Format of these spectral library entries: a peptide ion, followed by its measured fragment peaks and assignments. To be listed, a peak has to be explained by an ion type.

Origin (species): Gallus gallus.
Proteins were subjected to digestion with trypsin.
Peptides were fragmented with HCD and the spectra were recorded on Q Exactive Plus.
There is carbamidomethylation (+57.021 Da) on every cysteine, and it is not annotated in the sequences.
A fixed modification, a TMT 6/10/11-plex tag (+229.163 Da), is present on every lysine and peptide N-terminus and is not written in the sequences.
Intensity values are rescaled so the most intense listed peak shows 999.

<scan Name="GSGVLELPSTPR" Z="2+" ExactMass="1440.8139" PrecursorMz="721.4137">
<moz>102.055 112.087 158.092 167.081 175.119 185.091 230.170 243.133 255.145 259.197 268.128 272.171 286.140 287.191 346.229 356.193 373.219 374.222 403.252 431.245 502.317 512.300 530.311 540.277 557.303 615.403 643.395 653.363 670.382 712.408 744.448 772.440 799.425 885.522 912.513 1011.568 1051.596 1068.598 1152.639 1155.627 1170.642</moz>
<RelativeIntensity>53 59 56 52 154 47 891 46 344 44 108 211 38 127 53 51 47 116 28 145 148 29 290 93 246 29 277 34 425 263 114 999 81 543 134 44 44 77 46 91 58</RelativeIntensity>
<ion>"imm E" "imm R-NH3" "y1-NH3" "internal PS-H2O" "y1" "internal PS" "cleaved tag" "internal LE" "y2-NH3" "a1" "internal PST-H2O" "y2" "internal PST" "b1" "a2" "y3-NH3" "y3" "b2" "a3" "b3" "a4" "b4-H2O" "b4" "y5-NH3" "y5" "a5" "b5" "y6-NH3" "y6" "precursor-H2O++" "a6" "b6" "y7" "b7" "y8" "y9" "b9-H2O" "y10" "b10-H2O" "y11" "b10"</ion>
</scan>
Est. probability: 0.99

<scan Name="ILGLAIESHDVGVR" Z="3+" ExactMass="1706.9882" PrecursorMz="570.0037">
<moz>102.055 110.071 112.086 157.097 157.133 158.092 171.112 175.119 185.128 197.103 215.138 225.097 230.170 242.149 243.133 253.092 257.159 272.121 274.184 314.180 315.259 322.114 331.207 336.132 340.123 341.683 343.253 352.158 354.137 355.231 376.194 385.200 413.249 430.276 439.189 440.715 449.722 456.335 469.166 506.263 513.358 527.295 528.278 545.302 563.996 598.446 626.442 630.854 639.864 665.334 669.483 682.362 697.478 751.378 769.392 782.566 810.560 880.422 898.435 911.604 939.602 1008.631 1011.521 1026.633 1082.548</moz>
<RelativeIntensity>104 453 27 26 55 68 18 236 33 26 18 105 174 20 22 77 19 27 27 36 92 19 123 15 72 273 193 21 15 14 29 137 32 547 20 72 37 137 35 19 561 16 36 431 46 143 721 18 74 17 70 219 999 22 404 31 165 107 410 24 114 16 103 67 57</RelativeIntensity>
<ion>"imm E" "imm H" "imm R-NH3" "internal VG" "internal LA-CO" "y1-NH3" "internal LG" "y1" "internal LA" "internal SH-CO" "internal IE-CO" "internal SH" "cleaved tag" "internal GLA" "internal IE" "internal HD" "y2-NH3" "internal DVG" "y2" "y3-NH3" "a1" "internal SHD-H2O" "y3" "internal ESH-H2O" "internal SHD" "y6++" "b1" "internal HDV" "internal ESH" "internal LGLA" "y7-H2O++" "y7++" "y4-NH3" "y4" "internal SHDV" "y8-H2O++" "y8++" "b2" "internal ESHD" "y9++" "b3" "y5-H2O" "y5-NH3" "y5" "precursor-H2O+++" "a4" "b4" "b10-H2O++" "b10++" "y6-NH3" "a5" "y6" "b5" "y7-H2O" "y7" "a6" "b6" "y8-H2O" "y8" "a7" "b7" "b8-H2O" "y9" "b8" "y10"</ion>
</scan>
Est. probability: 0.99

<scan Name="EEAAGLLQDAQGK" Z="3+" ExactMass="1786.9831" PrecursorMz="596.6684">
<moz>101.071 200.103 230.170 242.149 272.668 357.176 359.212 376.275 429.235 433.296 488.252 544.328 559.286 561.354 630.325 632.393 687.348 747.418 772.437 800.432 858.450 875.473 913.514</moz>
<RelativeIntensity>128 29 999 66 37 68 54 499 35 588 70 115 92 245 117 162 632 147 127 628 41 38 115</RelativeIntensity>
<ion>"imm Q" "internal AAG" "cleaved tag" "internal AGL" "y3-NH3++" "internal LQD" "b1" "y1" "y6-H2O++" "y2" "b2" "y3-NH3" "b3" "y3" "b4" "y4" "b5" "y5" "a6" "b6" "y6-NH3" "y6" "b7"</ion>
</scan>
Est. probability: 0.99